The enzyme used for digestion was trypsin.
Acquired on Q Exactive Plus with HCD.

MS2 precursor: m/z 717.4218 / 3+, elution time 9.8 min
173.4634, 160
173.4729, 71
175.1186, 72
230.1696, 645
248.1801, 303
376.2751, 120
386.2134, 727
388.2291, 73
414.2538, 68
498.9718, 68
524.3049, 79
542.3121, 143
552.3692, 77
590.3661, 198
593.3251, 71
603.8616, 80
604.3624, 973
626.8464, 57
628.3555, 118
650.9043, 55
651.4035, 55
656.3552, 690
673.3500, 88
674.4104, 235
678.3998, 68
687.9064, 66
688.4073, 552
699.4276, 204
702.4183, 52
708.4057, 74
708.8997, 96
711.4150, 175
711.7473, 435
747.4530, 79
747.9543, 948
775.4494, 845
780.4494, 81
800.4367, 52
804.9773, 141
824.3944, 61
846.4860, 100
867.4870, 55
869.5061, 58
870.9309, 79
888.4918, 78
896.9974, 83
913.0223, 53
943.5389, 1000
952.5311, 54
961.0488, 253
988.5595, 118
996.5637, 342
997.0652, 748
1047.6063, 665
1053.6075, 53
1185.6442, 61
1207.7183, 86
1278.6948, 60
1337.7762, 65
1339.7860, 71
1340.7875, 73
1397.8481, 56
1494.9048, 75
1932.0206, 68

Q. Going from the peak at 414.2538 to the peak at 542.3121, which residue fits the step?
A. The match is glutamine (Q): gap 128.0583, residue mass 128.0586.

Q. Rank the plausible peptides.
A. (tmt)-PSQNPPK(tmt)PAPSSQK(tmt) (prob. 0.99)

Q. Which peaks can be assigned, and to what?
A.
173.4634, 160 unassigned
173.4729, 71 unassigned
175.1186, 72 unassigned
230.1696, 645 intact tag
248.1801, 303 unassigned
376.2751, 120 y1
386.2134, 727 unassigned
388.2291, 73 y5++
414.2538, 68 b2
498.9718, 68 unassigned
524.3049, 79 b3-H2O
542.3121, 143 b3
552.3692, 77 internal PPK(tmt)
590.3661, 198 unassigned
593.3251, 71 unassigned
603.8616, 80 unassigned
604.3624, 973 b7++
626.8464, 57 unassigned
628.3555, 118 unassigned
650.9043, 55 y8++
651.4035, 55 y8++ M+1
656.3552, 690 b4
673.3500, 88 unassigned
674.4104, 235 unassigned
678.3998, 68 y4
687.9064, 66 unassigned
688.4073, 552 b9++
699.4276, 204 y9++
702.4183, 52 unassigned
708.4057, 74 unassigned
708.8997, 96 unassigned
711.4150, 175 precursor-H2O+++
711.7473, 435 precursor-NH3+++
747.4530, 79 unassigned
747.9543, 948 y10++
775.4494, 845 y5
780.4494, 81 b11++
800.4367, 52 unassigned
804.9773, 141 y11++
824.3944, 61 unassigned
846.4860, 100 y6
867.4870, 55 unassigned
869.5061, 58 unassigned
870.9309, 79 unassigned
888.4918, 78 unassigned
896.9974, 83 unassigned
913.0223, 53 unassigned
943.5389, 1000 y7
952.5311, 54 unassigned
961.0488, 253 unassigned
988.5595, 118 unassigned
996.5637, 342 unassigned
997.0652, 748 unassigned
1047.6063, 665 unassigned
1053.6075, 53 unassigned
1185.6442, 61 unassigned
1207.7183, 86 b7
1278.6948, 60 unassigned
1337.7762, 65 unassigned
1339.7860, 71 unassigned
1340.7875, 73 unassigned
1397.8481, 56 y9
1494.9048, 75 y10
1932.0206, 68 unassigned